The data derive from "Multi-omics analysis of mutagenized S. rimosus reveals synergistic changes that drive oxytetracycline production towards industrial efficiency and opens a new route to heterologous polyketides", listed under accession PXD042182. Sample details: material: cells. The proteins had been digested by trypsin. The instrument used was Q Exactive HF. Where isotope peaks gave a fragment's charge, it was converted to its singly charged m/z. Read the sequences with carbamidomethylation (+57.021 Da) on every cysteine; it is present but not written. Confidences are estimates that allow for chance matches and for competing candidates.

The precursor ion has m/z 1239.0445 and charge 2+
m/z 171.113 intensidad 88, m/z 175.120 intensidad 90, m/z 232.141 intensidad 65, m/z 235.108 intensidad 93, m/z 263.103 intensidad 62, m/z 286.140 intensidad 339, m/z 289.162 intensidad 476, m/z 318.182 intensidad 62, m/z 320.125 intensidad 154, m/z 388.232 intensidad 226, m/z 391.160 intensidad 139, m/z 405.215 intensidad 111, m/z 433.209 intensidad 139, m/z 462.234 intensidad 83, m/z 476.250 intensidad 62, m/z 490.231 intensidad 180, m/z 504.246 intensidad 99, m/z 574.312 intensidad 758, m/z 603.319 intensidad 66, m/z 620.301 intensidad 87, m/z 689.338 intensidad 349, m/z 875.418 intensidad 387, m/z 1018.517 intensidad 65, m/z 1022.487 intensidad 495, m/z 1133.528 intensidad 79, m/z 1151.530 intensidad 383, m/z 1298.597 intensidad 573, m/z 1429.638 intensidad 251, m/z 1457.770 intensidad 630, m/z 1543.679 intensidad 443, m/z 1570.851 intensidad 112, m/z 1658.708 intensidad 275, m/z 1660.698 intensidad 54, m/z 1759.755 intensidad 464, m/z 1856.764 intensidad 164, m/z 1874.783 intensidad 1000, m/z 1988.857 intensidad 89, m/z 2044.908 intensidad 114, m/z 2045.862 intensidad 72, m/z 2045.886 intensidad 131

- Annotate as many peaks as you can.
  {"y1 +R": 175.120, "y2 +G": 232.141, "y3 +G": 289.162, "y4 +V": 388.232, "y5 +W": 574.312, "y6 +D": 689.338, "y7 +W": 875.418, "y8 +F": 1022.487, "y9 +E": 1151.530, "y10 +F": 1298.597, "y11 +M": 1429.638, "y12 +N": 1543.679, "y13 +D": 1658.708, "y14 +T": 1759.755, "y15 +D": 1874.783, "y17 +GI": 2044.908, "b2 +VA": 171.113, "b3 +D": 286.140, "b4 +F": 433.209, "b5 +G": 490.231, "b6 +I": 603.319, "y9-H2O": 1133.528, "y15-H2O": 1856.764, "a4": 405.215, "a5": 462.234, "int. DF-CO": 235.108, "int. DF": 263.103, "int. FGI": 318.182, "int. DFG": 320.125, "int. ADFG": 391.160}

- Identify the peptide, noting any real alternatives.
  VADFGIDTDNMFEFWDWVGGR
Probability: 99%